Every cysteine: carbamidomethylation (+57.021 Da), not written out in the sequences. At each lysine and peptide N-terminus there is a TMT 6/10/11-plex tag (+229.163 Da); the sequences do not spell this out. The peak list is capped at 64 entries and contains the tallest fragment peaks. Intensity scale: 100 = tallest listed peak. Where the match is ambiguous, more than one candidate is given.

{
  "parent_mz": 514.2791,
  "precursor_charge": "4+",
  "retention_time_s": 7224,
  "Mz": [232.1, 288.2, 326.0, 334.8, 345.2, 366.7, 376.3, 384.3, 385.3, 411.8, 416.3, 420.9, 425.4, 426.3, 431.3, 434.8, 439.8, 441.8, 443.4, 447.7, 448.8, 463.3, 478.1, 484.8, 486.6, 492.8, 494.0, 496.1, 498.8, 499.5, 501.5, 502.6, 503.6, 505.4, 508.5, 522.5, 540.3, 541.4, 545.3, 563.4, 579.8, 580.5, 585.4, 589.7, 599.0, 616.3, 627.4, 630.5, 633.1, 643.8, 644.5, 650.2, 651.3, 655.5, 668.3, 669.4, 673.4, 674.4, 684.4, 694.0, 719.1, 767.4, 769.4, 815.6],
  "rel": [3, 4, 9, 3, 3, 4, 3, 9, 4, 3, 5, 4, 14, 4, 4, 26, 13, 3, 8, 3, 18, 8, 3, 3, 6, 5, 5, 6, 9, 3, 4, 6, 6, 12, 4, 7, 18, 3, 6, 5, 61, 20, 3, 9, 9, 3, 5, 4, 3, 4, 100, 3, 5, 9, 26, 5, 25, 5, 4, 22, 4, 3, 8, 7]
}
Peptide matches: {"RAPAFLSADEVQDHLR": "secure, 99%"}
Mass error: -1.7 ppm | Share of listed intensity explained: 50% | Protein match: Ketimine reductase mu-crystallin (Crym, Q9QYU4) | Protein positions: 3-18 | Protein's organism: Rattus norvegicus | Precursor neutral mass: 2053.087 Da | Residues the ladder does not order: R1-L6, S7-D9, L15-R16
Ion assignments:
mz,ion
288.2,y2
384.3,y6++
425.4,y3
426.3,y3 M+1
443.4,b6++
448.8,y7++
540.3,y4
541.4,y4 M+1
579.8,b9++
589.7,b14+++
644.5,b10++
668.3,y5
669.4,y5 M+1
694.0,b11++
767.4,y6

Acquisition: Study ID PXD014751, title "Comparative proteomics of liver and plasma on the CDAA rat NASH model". The specimen is from Rattus norvegicus. The digest was prepared with trypsin. Recorded with CID fragmentation (instrument: Orbitrap Fusion Lumos). Low-resolution MS/MS; allow 0.5 m/z on fragment masses.